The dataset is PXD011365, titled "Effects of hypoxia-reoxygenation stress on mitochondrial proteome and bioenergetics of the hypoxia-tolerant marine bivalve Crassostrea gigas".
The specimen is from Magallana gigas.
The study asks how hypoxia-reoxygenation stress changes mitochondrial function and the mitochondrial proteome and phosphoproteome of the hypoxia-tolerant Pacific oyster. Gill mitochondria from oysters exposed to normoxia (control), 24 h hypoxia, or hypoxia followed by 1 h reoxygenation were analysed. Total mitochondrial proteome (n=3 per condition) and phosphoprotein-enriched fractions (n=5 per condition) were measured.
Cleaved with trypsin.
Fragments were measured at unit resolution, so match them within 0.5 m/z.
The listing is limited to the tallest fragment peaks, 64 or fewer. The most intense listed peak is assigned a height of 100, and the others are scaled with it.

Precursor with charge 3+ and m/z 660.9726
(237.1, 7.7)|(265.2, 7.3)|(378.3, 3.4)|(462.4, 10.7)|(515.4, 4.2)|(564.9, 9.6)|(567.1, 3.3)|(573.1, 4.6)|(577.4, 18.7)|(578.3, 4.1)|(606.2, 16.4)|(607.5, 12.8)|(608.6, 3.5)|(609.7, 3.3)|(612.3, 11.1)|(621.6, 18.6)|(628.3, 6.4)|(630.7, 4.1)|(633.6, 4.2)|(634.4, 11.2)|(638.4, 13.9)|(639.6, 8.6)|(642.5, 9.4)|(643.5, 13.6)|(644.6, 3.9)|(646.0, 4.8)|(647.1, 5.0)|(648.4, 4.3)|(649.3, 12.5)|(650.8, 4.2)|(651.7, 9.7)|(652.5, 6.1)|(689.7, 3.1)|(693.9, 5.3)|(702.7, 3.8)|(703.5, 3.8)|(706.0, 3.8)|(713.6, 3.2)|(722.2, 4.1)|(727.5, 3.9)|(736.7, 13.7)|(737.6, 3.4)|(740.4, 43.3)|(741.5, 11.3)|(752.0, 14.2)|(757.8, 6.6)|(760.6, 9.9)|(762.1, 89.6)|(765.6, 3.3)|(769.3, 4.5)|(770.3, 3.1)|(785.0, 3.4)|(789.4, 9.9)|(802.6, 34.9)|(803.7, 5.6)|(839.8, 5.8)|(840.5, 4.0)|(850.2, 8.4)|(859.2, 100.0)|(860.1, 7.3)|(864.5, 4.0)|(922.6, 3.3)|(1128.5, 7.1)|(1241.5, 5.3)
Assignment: TYLTC[+57.0215]MKDDIYDSTVR, probability 99%
Mods: carbamidomethylation on C5 | Share of listed intensity explained: 47% | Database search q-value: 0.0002 | Order not shown by the fragments: T1-Y2, T4-M6, K7-D9, S13-R16
Fragment annotation:
237.1  a2
265.2  b2
378.3  b3
462.4  y4
564.9  b9++
577.4  y5
578.3  y5 isotope
606.2  y10++
612.3  b10-H2O++
621.6  b10++
740.4  y6
741.5  y6 isotope
760.6  b12++
802.6  y13++
850.2  y14-H2O++
859.2  y14++
1128.5  b9
1241.5  b10